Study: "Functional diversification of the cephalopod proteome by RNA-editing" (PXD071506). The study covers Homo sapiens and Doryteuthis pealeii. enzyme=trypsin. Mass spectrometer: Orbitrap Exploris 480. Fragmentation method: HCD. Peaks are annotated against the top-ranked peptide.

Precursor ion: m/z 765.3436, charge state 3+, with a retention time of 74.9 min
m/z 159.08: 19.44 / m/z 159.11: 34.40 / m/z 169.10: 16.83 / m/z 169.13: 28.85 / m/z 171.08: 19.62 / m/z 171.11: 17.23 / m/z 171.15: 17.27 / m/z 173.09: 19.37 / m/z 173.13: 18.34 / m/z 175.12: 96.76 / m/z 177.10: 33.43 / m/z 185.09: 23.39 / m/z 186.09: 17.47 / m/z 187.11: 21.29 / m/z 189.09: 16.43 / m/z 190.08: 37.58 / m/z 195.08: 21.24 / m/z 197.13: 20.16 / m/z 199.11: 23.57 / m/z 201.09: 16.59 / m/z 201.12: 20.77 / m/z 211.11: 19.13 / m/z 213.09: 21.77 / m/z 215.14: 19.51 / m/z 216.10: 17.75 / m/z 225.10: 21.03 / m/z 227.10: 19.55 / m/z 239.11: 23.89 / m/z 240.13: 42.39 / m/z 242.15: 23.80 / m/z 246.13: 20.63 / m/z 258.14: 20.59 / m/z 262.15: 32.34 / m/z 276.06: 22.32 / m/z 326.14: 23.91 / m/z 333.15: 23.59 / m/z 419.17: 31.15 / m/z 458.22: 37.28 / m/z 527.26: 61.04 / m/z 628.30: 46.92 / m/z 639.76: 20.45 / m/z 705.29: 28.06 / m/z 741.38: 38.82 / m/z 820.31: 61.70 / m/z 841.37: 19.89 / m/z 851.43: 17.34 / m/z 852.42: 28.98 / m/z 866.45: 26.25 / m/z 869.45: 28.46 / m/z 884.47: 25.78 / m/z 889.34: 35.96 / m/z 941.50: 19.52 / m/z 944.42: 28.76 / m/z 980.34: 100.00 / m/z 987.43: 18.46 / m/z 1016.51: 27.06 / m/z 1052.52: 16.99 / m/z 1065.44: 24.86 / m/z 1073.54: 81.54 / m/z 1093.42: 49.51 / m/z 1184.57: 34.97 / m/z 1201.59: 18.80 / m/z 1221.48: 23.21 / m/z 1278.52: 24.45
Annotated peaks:
y(3) +GGG: 190.08
y(6) +HSL: 527.26
y(7) +T: 628.30
y(8) +L: 741.38
y(9) +Q: 869.45
y(10) +F: 1016.51
y(11) +G: 1073.54
y(12) +Q: 1201.59
b(2) +KE: 258.14
b(4) +AE: 458.22
b(6) +SC[+57.0215]: 705.29
b(7) +D: 820.31
b(8) +C[+57.0215]: 980.34
b(9) +L: 1093.42
b(10) +Q: 1221.48
b(11) +G: 1278.52
b(11)++: 639.76
y(9)-H2O: 851.43
y(9)-NH3: 852.42
y(12)-NH3: 1184.57
b(2)-H2O: 240.13
b(17)-H2O++: 987.43
a(9): 1065.44
int LG: 171.11
int EA-CO: 173.09
int SL-CO: 173.13
int QG: 186.09
int LT-H2O: 197.13
int EA: 201.09
int SL: 201.12
int LT: 215.14
int HS: 225.10
int TH: 239.11
int LQ: 242.15
int C[+57.0215]D: 276.06
int THS: 326.14
int QGF: 333.15
Sequences that fit:
- KEAESC[+57.0215]DC[+57.0215]LQGFQLTHSLGGG: confident
Modified residues: carbamidomethylation on C6 and carbamidomethylation on C8 | Molecular formula: C94H148N28O35S2 | Calculated mass: 2293.0103 Da | Matched intensity: 62% | Cleavages seen: 13 of 20 | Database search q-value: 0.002 | Peptide ends: one end was not made by the enzyme | Order taken from the database: K1-E2, A3-E4, S5-C6, H16-L18